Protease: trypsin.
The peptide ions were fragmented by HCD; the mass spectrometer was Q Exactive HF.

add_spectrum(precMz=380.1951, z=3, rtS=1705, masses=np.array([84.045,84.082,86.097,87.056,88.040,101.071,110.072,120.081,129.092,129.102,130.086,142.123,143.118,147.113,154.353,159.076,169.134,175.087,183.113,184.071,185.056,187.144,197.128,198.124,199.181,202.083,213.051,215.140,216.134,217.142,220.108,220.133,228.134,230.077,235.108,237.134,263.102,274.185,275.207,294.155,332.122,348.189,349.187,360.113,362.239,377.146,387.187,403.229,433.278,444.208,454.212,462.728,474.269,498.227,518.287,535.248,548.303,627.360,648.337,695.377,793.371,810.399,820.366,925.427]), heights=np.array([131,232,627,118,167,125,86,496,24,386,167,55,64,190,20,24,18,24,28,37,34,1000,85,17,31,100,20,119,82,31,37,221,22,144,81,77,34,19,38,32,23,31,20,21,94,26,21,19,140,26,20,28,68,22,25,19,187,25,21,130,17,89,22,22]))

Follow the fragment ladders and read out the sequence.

For precursor m/z 380.1951 and charge 3+: neutral mass 1137.563 Da.

y series, read from the C-terminus, beginning at water plus a proton (19.018):
y1 147.113: +128.095 = K
y2 275.207: +128.094 = K
y3 362.239: +87.032 = S
y4 433.278: +71.039 = A
y5 548.303: +115.025 = D
y6 695.377: +147.074 = F
y7 810.399: +115.022 = D
Gap from the last y ion to MH+: 328.17 = a stretch of undetermined residues

Here is the b series, read from the N-terminus and starting from a proton (1.007):
b2 215.140: +214.133 = a gap, perhaps L/I + T
b4 444.208: +229.068 = a gap, perhaps D + N

Across the two ladders, b 215.140 to the complement of y 810.399: 114.04 = N

Together the steps give <gap 214.133>NDFDASKK, with each open stretch written as its mass.

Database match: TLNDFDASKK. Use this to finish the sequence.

- TL: calculated 214.132, observed 214.133
Its calculated mass is 1137.567 Da, and the precursor gives 1137.563.

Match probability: 99%
Annotation:
- y1, 147.113
- y2, 275.207
- y3, 362.239
- y4, 433.278
- y4^2, 217.142
- y5, 548.303
- y6, 695.377
- y6^2, 348.189
- y7, 810.399
- y8^2, 462.728
- b2, 215.140
- b4, 444.208
- y1-H2O, 129.102
- y1-NH3, 130.086
- y7-NH3, 793.371
- y8-NH3^2, 454.212
- b2-H2O, 197.128
- a2, 187.144
- internal-AS, 159.076
- internal-SK-H2O, 198.124
- internal-ND-CO, 202.083
- internal-SK, 216.134
- internal-LN, 228.134
- internal-ND, 230.077
- internal-DF-CO, 235.108
- internal-DF, 263.102
- internal-NDF, 377.146
- immonium K-NH3, 84.082
- immonium L/I, 86.097
- immonium N, 87.056
- immonium D, 88.040
- immonium F, 120.081